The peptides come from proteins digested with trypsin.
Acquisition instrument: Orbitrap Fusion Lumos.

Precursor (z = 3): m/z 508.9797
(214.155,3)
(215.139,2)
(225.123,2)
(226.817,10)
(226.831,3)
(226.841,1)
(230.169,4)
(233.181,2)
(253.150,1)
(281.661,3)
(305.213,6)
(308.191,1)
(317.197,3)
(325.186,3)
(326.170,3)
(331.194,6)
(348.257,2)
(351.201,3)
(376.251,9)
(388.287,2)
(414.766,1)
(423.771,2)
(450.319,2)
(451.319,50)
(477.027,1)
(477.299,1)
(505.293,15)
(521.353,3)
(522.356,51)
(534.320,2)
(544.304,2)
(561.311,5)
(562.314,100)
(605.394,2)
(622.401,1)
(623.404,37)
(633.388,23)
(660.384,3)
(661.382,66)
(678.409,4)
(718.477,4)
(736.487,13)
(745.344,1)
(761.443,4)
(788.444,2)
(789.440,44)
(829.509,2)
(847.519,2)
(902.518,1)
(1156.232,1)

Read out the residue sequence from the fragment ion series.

Given a precursor m/z of 508.9797 and a charge of 3+, the neutral mass equals 1523.917 Da.

The y-ion series, read from the C-terminus, with a start of 19.018 (water plus a proton):
y1 451.319: +432.301 = K(+304.21)
y2 522.356: +71.037 = A
y3 623.404: +101.048 = T
y4 736.487: +113.083 = L/I
The gap from the last y ion to the whole peptide (MH+) is 788.44, which corresponds to unidentified residues

From a start of one proton (1.007), the b ions read from the N-terminal end:
b1 376.251: +375.244 = A with the terminal +304.21
b2 505.293: +129.042 = maybe E
b3 562.314: +57.021 = G
b4 661.382: +99.068 = V
b5 789.440: +128.058 = Q
b6 902.518: +113.078 = L/I
Difference between MH+ less water and the last b ion: 604.40 = unidentified residues

What the steps support is [TMTpro]-A(129.042 Da)GVQLTAK[TMTpro]; they leave the rest open. Any L could be I.

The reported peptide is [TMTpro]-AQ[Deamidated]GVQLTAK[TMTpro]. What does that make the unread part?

- Q[Deamidated]: calculated 129.043, observed 129.042
Peptide mass: 1523.917 Da (calculated).

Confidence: confident
Fragment matches: 215.139 (LT internal), 305.213 (whole tag), 348.257 (a1), 376.251 (b1), 423.771 (y5-H2O++), 451.319 (y1), 477.299 (a2), 505.293 (b2), 522.356 (y2), 534.320 (a3), 544.304 (b3-H2O), 562.314 (b3), 605.394 (y3-H2O), 623.404 (y3), 633.388 (a4), 661.382 (b4), 718.477 (y4-H2O), 736.487 (y4), 761.443 (a5), 789.440 (b5), 847.519 (y5-NH3), 902.518 (b6)